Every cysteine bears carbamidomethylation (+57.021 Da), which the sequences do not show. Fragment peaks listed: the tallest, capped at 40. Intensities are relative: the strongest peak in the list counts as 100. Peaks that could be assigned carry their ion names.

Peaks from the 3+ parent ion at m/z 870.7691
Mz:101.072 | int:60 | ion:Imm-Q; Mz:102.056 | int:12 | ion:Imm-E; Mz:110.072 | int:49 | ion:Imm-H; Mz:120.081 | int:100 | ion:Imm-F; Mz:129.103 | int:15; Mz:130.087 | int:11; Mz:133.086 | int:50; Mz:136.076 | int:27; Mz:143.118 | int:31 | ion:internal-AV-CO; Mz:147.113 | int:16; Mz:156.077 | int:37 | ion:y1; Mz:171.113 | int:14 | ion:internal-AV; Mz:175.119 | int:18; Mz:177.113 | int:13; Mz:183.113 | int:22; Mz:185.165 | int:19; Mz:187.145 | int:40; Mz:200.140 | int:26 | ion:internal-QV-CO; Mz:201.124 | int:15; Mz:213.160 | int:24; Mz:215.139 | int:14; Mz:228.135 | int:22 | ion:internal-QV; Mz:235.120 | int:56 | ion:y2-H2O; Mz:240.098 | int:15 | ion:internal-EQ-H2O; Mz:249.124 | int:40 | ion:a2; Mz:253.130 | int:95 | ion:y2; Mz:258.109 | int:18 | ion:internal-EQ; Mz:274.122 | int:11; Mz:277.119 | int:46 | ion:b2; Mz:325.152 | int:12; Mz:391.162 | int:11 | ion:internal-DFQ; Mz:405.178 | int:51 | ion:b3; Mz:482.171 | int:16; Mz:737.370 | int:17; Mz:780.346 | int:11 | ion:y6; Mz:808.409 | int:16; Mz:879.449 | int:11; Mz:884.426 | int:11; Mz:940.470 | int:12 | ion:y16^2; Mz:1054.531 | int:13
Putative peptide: FEQVNLLDSNAVHHIIHDFQPH (good)
Elemental formula: C118H172N34O34 | Calculated monoisotopic mass: 2609.2775 Da | Precursor mass error: +3.0 ppm | Intensity explained: 64% | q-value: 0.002 | Species: Homo sapiens | Measured neutral mass: 2609.285 Da | Residues whose order the peaks leave open: F1-E2, V4-L6, L7-I16, H17-Q20

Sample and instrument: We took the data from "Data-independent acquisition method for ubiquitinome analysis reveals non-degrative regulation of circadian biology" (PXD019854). The analysed material came from Homo sapiens. Recorded for this sample: strain: U2OS; material: cells; treatment: MG132 (proteasome inhibitor); dose: 10 µM; time: 4 h; medium: DMEM with 10% fetal bovine serum; extract: diGly (K-ε-GG) antibody enrichment; fraction: pool P2. Protein digestion was performed with trypsin. Spectra were recorded on Q Exactive using HCD fragmentation.